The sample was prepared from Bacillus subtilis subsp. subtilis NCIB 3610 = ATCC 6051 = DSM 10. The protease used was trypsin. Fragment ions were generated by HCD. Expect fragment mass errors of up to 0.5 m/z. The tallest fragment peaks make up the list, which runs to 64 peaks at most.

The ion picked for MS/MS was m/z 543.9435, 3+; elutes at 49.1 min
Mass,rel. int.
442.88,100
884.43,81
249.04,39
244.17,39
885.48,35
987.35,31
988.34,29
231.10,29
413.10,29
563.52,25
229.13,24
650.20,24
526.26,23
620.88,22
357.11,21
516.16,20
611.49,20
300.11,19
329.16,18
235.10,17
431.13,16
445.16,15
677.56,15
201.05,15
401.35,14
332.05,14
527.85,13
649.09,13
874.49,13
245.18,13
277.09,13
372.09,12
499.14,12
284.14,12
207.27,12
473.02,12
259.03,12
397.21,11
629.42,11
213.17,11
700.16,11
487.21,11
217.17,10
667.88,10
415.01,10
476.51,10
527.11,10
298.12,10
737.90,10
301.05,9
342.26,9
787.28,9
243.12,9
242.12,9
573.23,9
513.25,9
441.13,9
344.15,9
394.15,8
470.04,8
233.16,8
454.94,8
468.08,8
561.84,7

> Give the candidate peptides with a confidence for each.
EFLDAGIPHLQMMK (prob. 99%)

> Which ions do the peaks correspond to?
y5 = 650.20, y6 = 787.28, y7 = 884.43, y7^2 = 442.88, y9^2 = 527.85, y10^2 = 563.52, y11^2 = 620.88, y12^2 = 677.56, b2 = 277.09, b11^2 = 611.49, b2-H2O = 259.03, b4-H2O = 487.21, a2 = 249.04, y7 13C = 885.48

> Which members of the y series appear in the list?
y5, y6, y7, y9, y10, y11 and y12.

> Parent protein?
Uncharacterized N-acetyltransferase YjcF (yjcF, O31628), residues 126 to 139.

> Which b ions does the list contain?
b2 and b11.

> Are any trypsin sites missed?
No site was missed.